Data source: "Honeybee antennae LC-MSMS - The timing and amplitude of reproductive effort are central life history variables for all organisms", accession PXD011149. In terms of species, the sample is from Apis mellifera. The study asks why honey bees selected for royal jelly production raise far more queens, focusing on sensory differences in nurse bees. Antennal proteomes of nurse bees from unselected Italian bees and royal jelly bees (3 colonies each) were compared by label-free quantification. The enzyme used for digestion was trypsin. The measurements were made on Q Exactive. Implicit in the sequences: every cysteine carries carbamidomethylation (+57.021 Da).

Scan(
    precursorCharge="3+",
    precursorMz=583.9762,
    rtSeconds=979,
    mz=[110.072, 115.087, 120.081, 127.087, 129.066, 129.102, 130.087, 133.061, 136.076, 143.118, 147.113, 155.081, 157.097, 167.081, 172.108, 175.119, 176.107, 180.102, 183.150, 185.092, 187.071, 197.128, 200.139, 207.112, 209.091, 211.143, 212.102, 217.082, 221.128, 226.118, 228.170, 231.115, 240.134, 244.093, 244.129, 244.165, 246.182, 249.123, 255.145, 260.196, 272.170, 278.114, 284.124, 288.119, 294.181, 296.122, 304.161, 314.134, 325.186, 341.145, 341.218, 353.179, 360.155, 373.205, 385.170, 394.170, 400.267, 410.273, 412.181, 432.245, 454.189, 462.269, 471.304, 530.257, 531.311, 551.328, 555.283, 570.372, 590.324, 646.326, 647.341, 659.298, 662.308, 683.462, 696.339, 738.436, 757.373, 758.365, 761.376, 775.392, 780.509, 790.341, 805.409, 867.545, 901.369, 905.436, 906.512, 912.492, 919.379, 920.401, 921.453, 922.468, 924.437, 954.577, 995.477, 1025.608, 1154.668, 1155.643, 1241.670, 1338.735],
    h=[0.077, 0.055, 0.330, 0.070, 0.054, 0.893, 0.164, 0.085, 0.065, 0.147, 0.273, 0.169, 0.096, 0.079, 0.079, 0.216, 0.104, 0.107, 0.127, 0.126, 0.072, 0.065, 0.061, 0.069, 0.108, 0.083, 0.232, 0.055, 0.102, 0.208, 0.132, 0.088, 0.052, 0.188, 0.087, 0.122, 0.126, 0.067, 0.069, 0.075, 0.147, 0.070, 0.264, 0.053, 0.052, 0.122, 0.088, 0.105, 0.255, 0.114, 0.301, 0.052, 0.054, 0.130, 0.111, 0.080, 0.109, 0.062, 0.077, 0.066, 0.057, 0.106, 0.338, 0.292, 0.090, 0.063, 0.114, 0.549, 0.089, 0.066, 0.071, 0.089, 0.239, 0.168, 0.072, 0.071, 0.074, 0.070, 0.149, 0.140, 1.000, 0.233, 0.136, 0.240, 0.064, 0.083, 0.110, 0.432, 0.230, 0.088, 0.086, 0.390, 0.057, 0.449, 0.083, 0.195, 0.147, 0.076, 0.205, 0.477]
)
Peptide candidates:
#1 AGPGEPSEASSPIVAKPR, 99%
Molecular formula: C75H124N22O26; Mass error: +0.6 ppm; Cleavages seen: 14 of 17
Fragment matches: 129.066 b2 | 175.119 y1 | 212.102 int GPG | 226.118 b3 | 255.145 y2-NH3 | 272.170 y2 | 284.124 int PGE | 288.119 int SEA | 296.122 int EPS-H2O | 314.134 int EPS | 341.145 int GPGE | 385.170 int PSEA | 394.170 b5-H2O | 400.267 y3 | 412.181 b5 | 471.304 y4 | 570.372 y5 | 683.462 y6 | 780.509 y7 | 867.545 y8 | 954.577 y9 | 1025.608 y10 | 1241.670 y12 | 1338.735 y13
Likely also present: FTEMEPEER, 2+, precursor 584.25. Ions: 249.123 b2 | 304.161 y2 | 530.257 y4 | 659.298 y5 | 790.341 y6 | 919.379 y7